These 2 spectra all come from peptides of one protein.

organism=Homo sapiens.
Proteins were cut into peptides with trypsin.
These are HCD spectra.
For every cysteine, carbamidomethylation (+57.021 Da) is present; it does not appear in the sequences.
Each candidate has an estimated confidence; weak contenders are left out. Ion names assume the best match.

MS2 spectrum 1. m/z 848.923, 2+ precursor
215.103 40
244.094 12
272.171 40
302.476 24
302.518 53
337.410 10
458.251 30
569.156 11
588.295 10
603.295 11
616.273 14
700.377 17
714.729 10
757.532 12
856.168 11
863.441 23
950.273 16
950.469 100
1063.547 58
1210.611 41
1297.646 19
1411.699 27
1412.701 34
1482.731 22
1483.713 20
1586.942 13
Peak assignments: 272.171 -> y2 +PR | 458.251 -> y3 +W | 700.377 -> y5 +EL | 863.441 -> y6 +Y | 950.469 -> y7 +S | 1063.547 -> y8 +L | 1210.611 -> y9 +F | 1297.646 -> y10 +S | 1411.699 -> y12 +GG | 1482.731 -> y13 +A | 215.103 -> b2 +VD | 616.273 -> b7-H2O | 244.094 -> internal-DAG | 1412.701 -> y12 13C
Rank 1: VDAGGSFLSYELWPR
Estimated confidence: very high, 99%

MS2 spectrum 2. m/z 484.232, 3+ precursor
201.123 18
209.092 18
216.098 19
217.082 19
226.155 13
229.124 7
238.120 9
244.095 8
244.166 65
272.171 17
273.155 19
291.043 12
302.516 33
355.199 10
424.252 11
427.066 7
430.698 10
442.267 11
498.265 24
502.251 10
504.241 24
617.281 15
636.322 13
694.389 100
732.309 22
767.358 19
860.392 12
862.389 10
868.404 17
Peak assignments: 244.166 -> y2 +PK | 502.251 -> y4 +EE | 617.281 -> y5 +D | 732.309 -> y6 +D | 860.392 -> y7 +K | 430.698 -> y7^2 | 504.241 -> y8^2 +F | 216.098 -> b2 +TN | 226.155 -> y2-H2O | 355.199 -> y3-H2O
Rank 1: TNEVFKDDEEPK
Estimated confidence: high, 90%

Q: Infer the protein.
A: A disintegrin and metalloproteinase with thrombospondin motifs 7 (ADAMTS7, Q9UKP4).